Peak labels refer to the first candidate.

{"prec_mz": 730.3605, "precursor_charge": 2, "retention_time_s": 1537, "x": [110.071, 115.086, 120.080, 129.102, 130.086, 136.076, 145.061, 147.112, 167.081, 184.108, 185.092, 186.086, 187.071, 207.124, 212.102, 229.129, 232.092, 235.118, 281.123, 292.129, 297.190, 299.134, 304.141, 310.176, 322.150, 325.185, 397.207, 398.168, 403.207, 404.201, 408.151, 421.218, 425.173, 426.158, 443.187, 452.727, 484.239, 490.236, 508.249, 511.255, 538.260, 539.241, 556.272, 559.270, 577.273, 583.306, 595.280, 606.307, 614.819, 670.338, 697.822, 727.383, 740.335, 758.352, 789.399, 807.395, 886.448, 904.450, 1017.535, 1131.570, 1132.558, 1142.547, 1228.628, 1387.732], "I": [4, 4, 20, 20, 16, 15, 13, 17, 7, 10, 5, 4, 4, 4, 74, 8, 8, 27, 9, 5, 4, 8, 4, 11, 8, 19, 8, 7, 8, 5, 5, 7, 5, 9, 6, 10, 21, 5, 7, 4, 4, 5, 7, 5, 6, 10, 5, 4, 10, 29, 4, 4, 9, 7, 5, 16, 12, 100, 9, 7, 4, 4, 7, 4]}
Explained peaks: 110.071 is immonium H, 129.102 is y1-H2O, 130.086 is y1-NH3, 136.076 is immonium Y, 145.061 is b2, 147.112 is y1, 167.081 is internal SP-H2O, 184.108 is internal PN-CO, 185.092 is internal SP, 207.124 is internal PH-CO, 212.102 is internal PN, 232.092 is b3, 235.118 is internal PH, 281.123 is internal SPN-H2O, 299.134 is internal SPN, 304.141 is internal PHS-H2O, 310.176 is y2, 322.150 is internal PHS, 325.185 is internal PNL, 397.207 is y3, 404.201 is y7 2+, 421.218 is internal PHSV, 425.173 is b5-H2O, 426.158 is b5-NH3, 443.187 is b5, 452.727 is y8 2+, 484.239 is y4, 508.249 is internal PHSVS, 538.260 is b6-H2O, 539.241 is b6-NH3, 556.272 is b6, 583.306 is y5, 595.280 is internal PHSVSS, 606.307 is y11-NH3 2+, 614.819 is y11 2+, 670.338 is y6, 807.395 is y7, 886.448 is y8-H2O, 904.450 is y8, 1017.535 is y9, 1131.570 is y10, 1228.628 is y11
Proposed sequence: SGSPNLPHSVSSYK
Match confidence: 0.99
Competing matches: none
Mods: none
Theoretical neutral mass: 1458.7103 Da
Mass error: -2.6 ppm
Intensity explained: 82%

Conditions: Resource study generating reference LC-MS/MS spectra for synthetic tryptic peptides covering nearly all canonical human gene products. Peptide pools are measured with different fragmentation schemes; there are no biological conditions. Sample conditions: run type: standard. Peptides were fragmented with HCD. Sample: chemically synthesised peptides.